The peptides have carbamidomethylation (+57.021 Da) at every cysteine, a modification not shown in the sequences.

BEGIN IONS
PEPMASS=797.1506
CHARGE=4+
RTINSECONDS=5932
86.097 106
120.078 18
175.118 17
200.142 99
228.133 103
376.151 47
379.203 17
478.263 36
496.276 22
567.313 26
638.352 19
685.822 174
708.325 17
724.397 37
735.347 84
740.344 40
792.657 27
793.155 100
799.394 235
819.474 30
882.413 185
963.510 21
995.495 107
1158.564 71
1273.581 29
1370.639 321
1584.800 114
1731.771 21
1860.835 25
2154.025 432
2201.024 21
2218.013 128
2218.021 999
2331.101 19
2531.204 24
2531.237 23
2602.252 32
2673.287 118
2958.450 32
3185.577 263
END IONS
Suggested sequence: QVVSVAASLIPFLEHDDANRALM(ox)GSNMQR
Confidence in the match: 0.60
Not ruled out: QVVSVAASLIPFLEHDDANRALMGSNM(ox)QR (confidence 0.30)
Species: Pseudomonas fluorescens
Measured neutral mass: 3184.573 Da
Peak assignments (best match): 2154.025 [y19-CH4SO], 3185.577 [prec], 2218.013 [y19], 2673.287 [y24], 995.495 [b19-NH3^2], 86.097 [immonium L/I], 228.133 [b2], 200.142 [a2], 740.344 [y13^2], 724.397 [b8-H2O], 2958.450 [y27], 2602.252 [y23], 792.657 [prec-H2O^4], 567.313 [b6-NH3], 2531.204 [y22], 496.276 [b5-NH3], 1731.771 [y15], 638.352 [b7-NH3], 2331.101 [y20], 120.078 [immonium F], 175.118 [y1]

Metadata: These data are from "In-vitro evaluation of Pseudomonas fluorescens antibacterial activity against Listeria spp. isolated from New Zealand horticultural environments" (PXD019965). The sample was prepared from Pseudomonas fluorescens. Sample details: material: cells; medium: BHI broth; time: 24 h growth; extract: whole-cell lysate, tryptic digest. Digestion of the proteins employed trypsin. Instrument of acquisition: TripleTOF 6600.